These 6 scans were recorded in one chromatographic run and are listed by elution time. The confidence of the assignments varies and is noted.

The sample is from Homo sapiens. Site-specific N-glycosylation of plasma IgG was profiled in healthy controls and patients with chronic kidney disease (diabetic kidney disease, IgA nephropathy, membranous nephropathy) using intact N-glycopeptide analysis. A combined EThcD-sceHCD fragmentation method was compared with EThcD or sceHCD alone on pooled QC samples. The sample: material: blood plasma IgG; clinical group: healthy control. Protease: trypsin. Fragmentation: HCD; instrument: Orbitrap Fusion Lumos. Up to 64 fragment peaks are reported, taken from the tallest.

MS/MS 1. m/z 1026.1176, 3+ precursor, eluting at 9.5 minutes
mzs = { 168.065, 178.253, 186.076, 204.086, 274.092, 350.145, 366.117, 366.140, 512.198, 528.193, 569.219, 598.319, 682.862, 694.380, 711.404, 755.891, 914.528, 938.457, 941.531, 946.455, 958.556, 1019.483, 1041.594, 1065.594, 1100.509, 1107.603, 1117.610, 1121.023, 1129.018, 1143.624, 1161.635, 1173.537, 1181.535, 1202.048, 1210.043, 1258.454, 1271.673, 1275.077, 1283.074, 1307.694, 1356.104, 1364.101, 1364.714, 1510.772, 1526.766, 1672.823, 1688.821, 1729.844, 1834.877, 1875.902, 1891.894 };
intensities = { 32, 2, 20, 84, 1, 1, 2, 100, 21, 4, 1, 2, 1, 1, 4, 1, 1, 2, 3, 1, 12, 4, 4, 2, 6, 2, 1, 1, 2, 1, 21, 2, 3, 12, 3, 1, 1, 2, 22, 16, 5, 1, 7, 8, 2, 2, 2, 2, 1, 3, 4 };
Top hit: TPLTANITK, glycosylated (about 2118 Da of glycan, composition uncertain)
Conf.: 90%
Next best: -
Assigned peaks: 598.32 b6; 711.40 b7 +I; 694.38 b7-NH3; 168.07 HexNAc-2H2O oxonium; 186.08 HexNAc-H2O oxonium; 204.09 HexNAc oxonium; 366.14 HexHexNAc oxonium; 512.20 HexHexNAcFuc oxonium; 528.19 Hex2HexNAc oxonium; 682.86 Y2(2+); 755.89 Y2+Fuc(2+); 958.56 Y0; 1161.64 Y1; 1307.69 Y1+Fuc; 1364.71 Y2; 1510.77 Y2+Fuc; 1526.77 Y3; 1688.82 Y4

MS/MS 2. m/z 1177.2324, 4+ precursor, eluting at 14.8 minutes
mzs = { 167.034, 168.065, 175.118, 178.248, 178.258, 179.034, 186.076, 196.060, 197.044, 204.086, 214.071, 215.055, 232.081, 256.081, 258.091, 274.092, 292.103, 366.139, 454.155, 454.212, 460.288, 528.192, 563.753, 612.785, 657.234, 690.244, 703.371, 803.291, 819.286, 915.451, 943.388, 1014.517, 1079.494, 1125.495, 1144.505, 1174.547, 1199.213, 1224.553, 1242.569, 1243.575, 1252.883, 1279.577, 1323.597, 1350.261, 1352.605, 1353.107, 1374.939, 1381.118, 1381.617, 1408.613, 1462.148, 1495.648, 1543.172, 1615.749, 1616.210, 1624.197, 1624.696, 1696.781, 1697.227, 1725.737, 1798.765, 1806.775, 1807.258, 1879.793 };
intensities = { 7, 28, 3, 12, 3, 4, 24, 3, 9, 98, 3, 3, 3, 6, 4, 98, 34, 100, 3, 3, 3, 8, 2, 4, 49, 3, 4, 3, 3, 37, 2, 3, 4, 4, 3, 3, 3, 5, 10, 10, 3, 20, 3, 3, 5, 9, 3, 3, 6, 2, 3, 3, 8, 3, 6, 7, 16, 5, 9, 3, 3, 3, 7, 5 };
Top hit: unassigned

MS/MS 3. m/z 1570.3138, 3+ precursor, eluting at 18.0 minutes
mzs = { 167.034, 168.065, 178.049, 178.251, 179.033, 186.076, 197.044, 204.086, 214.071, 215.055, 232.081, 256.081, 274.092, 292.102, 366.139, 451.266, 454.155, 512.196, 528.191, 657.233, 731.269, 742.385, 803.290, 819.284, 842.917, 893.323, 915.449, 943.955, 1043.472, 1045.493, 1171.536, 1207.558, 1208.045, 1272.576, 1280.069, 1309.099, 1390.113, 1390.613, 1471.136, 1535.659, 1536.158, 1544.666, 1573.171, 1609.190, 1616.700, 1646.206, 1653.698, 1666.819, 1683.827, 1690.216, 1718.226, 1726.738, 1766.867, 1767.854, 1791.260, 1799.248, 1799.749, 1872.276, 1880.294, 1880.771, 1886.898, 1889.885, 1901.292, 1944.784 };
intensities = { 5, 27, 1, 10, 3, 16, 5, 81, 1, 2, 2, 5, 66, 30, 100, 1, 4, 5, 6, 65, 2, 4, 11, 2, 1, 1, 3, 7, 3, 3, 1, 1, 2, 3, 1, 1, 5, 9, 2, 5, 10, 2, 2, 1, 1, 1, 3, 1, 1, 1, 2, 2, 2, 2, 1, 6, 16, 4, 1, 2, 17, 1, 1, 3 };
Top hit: LANLTQGEDQYYLR with an N-glycan of about 3024 Da, composition not settled, taking the precursor as the M+1 isotope peak
Conf.: 90%
Next best: -
Assigned peaks: 451.27 y3 +YLR; 742.39 y5 +QY; 1043.47 y8 +GED; 1171.54 y9 +Q; 1272.58 y10 +T; 168.07 HexNAc-2H2O oxonium; 186.08 HexNAc-H2O oxonium; 204.09 HexNAc oxonium; 274.09 NeuAc-H2O oxonium; 292.10 NeuAc oxonium; 366.14 HexHexNAc oxonium; 512.20 HexHexNAcFuc oxonium; 528.19 Hex2HexNAc oxonium; 657.23 HexHexNAcNeuAc oxonium; 943.96 Y1(2+); 1045.49 Y2(2+); 1207.56 Y4(2+); 1683.83 Y0; 1886.90 Y1

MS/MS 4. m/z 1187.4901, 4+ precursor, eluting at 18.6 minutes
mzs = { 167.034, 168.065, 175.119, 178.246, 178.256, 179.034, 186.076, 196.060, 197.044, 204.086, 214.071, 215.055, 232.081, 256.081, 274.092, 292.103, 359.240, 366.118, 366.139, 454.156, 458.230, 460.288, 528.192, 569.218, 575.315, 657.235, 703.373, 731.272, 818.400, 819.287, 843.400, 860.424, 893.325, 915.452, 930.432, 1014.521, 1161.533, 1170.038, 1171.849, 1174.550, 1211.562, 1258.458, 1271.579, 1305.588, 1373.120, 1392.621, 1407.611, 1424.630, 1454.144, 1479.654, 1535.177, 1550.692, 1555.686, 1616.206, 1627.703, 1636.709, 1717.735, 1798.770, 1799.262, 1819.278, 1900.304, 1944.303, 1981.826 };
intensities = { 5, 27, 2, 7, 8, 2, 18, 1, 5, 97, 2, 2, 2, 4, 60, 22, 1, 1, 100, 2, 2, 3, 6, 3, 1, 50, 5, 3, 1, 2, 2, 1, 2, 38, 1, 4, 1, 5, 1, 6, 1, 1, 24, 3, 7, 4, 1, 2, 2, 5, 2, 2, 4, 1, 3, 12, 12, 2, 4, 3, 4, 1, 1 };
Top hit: GLTFQQN[+2407.8518]ASSMC[+57.0215]VPDQDTAIR
Conf.: 90%
Next best: -
Modifications: an N-glycan of composition HexNAc5Hex5NeuAc2 on N7 and carbamidomethylation on C12; Elemental formula: C188H304N36O101S2; Precursor error: +2.4 ppm; Cleavages seen: 13 of 20; Residues whose order the peaks leave open: G1-N7, A19-I20
Assigned peaks: 175.12 y1 +R; 359.24 y3 +AI; 460.29 y4 +T; 575.32 y5 +D; 703.37 y6 +Q; 818.40 y7 +D; 915.45 y8 +P; 458.23 y8(2+); 1014.52 y9 +V; 1174.55 y10 +C[+57.0215]; 1305.59 y11 +M; 1392.62 y12 +S; 1479.65 y13 +S; 1550.69 y14 +A; 860.42 b8; 1424.63 b13; 1636.71 b15 +PD; 843.40 b8-NH3; 930.43 b9-NH3; 1407.61 b13-NH3; 168.07 HexNAc-2H2O oxonium; 186.08 HexNAc-H2O oxonium; 204.09 HexNAc oxonium; 274.09 NeuAc-H2O oxonium; 292.10 NeuAc oxonium; 366.14 HexHexNAc oxonium; 528.19 Hex2HexNAc oxonium; 657.24 HexHexNAcNeuAc oxonium; 1170.04 Y0(2+); 1271.58 Y1(2+); 1373.12 Y2(2+); 1454.14 Y3(2+); 1535.18 Y4(2+); 1616.21 Y5(2+)

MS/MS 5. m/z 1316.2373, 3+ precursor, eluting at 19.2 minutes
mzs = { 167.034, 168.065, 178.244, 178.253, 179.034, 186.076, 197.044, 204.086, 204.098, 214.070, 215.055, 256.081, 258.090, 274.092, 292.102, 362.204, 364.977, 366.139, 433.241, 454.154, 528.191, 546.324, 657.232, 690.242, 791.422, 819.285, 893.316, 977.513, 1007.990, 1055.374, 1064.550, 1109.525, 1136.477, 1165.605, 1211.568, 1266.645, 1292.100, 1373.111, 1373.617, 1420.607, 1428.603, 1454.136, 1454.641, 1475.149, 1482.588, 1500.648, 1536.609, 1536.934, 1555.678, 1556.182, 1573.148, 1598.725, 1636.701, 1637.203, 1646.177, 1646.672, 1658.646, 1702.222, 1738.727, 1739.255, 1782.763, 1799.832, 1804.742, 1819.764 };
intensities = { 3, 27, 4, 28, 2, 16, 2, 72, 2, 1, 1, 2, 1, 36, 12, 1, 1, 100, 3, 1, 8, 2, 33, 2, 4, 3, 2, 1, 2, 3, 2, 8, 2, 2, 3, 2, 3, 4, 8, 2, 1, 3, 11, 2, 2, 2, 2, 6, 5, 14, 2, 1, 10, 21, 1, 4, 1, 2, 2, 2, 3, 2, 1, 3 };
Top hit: VIDFNC[+57.0215]TTSSVSSALANTK plus an N-glycan near 1931 Da; its composition is open, taking the precursor as the M+1 isotope peak
Conf.: 90%
Next best: -
Assigned peaks: 362.20 y3 +NTK; 433.24 y4 +A; 546.32 y5 +L; 791.42 y8 +SSA; 977.51 y10 +SV; 1064.55 y11 +S; 1165.61 y12 +T; 1266.65 y13 +T; 168.07 HexNAc-2H2O oxonium; 186.08 HexNAc-H2O oxonium; 204.09 HexNAc oxonium; 366.14 HexHexNAc oxonium; 528.19 Hex2HexNAc oxonium; 1007.99 Y0(2+); 1109.53 Y1(2+); 1292.10 Y3(2+); 1373.11 Y4(2+); 1454.14 Y5(2+); 1373.62 Y4(2+)+i

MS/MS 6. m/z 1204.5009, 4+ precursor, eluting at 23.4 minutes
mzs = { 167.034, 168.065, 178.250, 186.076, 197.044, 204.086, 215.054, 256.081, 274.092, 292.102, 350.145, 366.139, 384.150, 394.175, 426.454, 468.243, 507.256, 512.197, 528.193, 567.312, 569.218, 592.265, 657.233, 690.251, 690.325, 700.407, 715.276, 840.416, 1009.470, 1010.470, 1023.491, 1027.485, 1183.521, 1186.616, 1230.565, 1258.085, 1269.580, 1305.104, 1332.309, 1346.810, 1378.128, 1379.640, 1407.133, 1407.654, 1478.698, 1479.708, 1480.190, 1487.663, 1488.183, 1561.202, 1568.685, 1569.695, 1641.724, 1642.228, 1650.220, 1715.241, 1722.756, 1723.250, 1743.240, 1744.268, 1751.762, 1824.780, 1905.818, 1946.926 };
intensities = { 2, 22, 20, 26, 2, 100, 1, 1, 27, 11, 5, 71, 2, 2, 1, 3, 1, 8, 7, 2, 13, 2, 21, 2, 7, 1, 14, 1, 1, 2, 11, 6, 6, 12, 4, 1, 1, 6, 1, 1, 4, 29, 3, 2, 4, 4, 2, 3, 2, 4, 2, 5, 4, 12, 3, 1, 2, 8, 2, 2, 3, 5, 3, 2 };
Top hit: NVSC[+57.0215]PQLEVPVC[+57.0215]PSGFQLSC[+57.0215]K carrying about 2409 Da of N-glycan of unsettled composition
Conf.: 90%
Next best: -
Assigned peaks: 394.18 y3 +SC[+57.0215]K; 507.26 y4 +L; 1023.49 y9; 1183.52 y10 +C[+57.0215]; 592.27 y10(2+); 1379.64 y12 +PV; 690.33 y12(2+); 1478.70 y13 +V; 1027.49 b9; 1009.47 b9-H2O; 168.07 HexNAc-2H2O oxonium; 186.08 HexNAc-H2O oxonium; 204.09 HexNAc oxonium; 274.09 NeuAc-H2O oxonium; 292.10 NeuAc oxonium; 366.14 HexHexNAc oxonium; 512.20 HexHexNAcFuc oxonium; 528.19 Hex2HexNAc oxonium; 657.23 HexHexNAcNeuAc oxonium; 1305.10 Y1(2+); 1378.13 Y1+Fuc(2+); 1487.66 Y3(2+); 1568.69 Y4(2+); 468.24 internal PQLE; 567.31 internal PQLEV; 1479.71 y13+i